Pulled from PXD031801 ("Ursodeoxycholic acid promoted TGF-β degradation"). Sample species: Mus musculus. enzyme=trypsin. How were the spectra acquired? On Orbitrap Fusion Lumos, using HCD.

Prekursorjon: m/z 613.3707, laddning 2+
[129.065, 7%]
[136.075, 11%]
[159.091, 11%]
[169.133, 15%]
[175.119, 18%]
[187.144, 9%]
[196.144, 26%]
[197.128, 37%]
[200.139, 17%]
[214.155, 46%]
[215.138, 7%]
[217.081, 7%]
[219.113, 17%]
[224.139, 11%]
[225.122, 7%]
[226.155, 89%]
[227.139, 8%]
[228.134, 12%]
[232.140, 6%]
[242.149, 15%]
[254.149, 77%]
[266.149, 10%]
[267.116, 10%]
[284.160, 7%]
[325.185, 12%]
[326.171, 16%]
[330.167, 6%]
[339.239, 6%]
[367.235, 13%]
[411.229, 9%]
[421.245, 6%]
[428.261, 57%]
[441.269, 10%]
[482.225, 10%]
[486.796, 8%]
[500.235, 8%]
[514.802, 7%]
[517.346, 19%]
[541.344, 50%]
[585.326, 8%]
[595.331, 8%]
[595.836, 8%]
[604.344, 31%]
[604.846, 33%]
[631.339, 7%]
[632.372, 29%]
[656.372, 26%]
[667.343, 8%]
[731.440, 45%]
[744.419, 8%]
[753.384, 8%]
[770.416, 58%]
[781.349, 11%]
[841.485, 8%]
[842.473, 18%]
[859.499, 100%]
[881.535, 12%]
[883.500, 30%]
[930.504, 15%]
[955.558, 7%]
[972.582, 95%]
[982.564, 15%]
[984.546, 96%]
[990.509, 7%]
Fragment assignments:
- y(1) +R, 175.119
- y(4) +LTK, 517.346
- y(5) +D, 632.372
- y(6) +V, 731.440
- y(7) +Q, 859.499
- y(8) +L, 972.582
- y(8)++, 486.796
- b(2) +(+26.02)-NL, 254.149
- b(3) +L, 367.235
- y(7)-H2O, 841.485
- y(7)-NH3, 842.473
- y(7)-H2O++, 421.245
- y(8)-NH3, 955.558
- a(2), 226.155
- a(3), 339.239
- internal LT-CO, 187.144
- internal LT-H2O, 197.128
- internal QV-CO, 200.139
- internal LQ-CO, 214.155
- internal LT, 215.138
- internal QV, 228.134
- internal LQ, 242.149
- internal DLT, 330.167
Potential peptides:
- (+26.02)-NLLQVDLTKR (moderate, 80%)
- none of these (very low, 20%)